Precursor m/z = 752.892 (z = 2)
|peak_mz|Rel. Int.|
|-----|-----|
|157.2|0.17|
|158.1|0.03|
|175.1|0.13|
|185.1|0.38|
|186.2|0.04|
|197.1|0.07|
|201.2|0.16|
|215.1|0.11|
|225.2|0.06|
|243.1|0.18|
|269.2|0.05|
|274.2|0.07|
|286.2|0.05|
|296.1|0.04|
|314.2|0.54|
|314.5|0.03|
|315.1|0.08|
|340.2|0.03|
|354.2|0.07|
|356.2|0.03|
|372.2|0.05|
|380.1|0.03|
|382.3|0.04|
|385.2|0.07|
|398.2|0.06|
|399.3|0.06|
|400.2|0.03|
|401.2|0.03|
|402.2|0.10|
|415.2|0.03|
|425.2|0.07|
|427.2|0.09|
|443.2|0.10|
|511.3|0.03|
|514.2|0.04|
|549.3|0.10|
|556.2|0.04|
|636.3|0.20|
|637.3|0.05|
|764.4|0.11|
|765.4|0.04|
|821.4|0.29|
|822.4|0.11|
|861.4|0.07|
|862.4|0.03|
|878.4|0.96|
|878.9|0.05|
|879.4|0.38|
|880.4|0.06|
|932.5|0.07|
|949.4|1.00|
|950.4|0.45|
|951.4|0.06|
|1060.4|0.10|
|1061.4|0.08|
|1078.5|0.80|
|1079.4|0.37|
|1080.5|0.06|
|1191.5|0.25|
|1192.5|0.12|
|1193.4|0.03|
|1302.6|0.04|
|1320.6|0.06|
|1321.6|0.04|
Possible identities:
1. LAELEAGGQSFQVR (confident, 99%)
Molecular formula: C65H105N19O22; Calculated monoisotopic mass: 1503.7682 Da; Matched intensity: 76%; Backbone bonds with an ion: 12 of 13; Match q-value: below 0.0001; Protein match: SSU ribosomal protein S1P (Tery_2502, Q111W5); Organism: Trichodesmium erythraeum; Observed mass: 1503.769 Da
Identified fragments:
y9+	949.4
y8+	878.4
y10+	1078.5
b3+	314.2
y9+ iso1	950.4
b2+	185.1
y10+ iso1	1079.4
y7+	821.4
y11+	1191.5
y5+	636.3
a2+	157.2
y1+	175.1
y11+ iso1	1192.5
y6+	764.4
y7+ iso1	822.4
y4+	549.3
y3+	402.2
y10-H2O+	1060.4
b4+	427.2
y3-NH3+	385.2
y9-NH3+	932.5
y2+	274.2
y8-NH3+	861.4
y12+	1320.6
y5+ iso1	637.3
a3+	286.2
y6+ iso1	765.4
b5+	556.2
b3-H2O+	296.1
y12+ iso1	1321.6
y8-NH3+ iso1	862.4

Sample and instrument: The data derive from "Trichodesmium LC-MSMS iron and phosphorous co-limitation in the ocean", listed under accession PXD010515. The origin of the sample is Trichodesmium erythraeum IMS101. Conditions of this sample: strain: IMS101. The digestion used trypsin. Spectra were acquired on Orbitrap Fusion. Fragment m/z values are accurate only to about 0.5.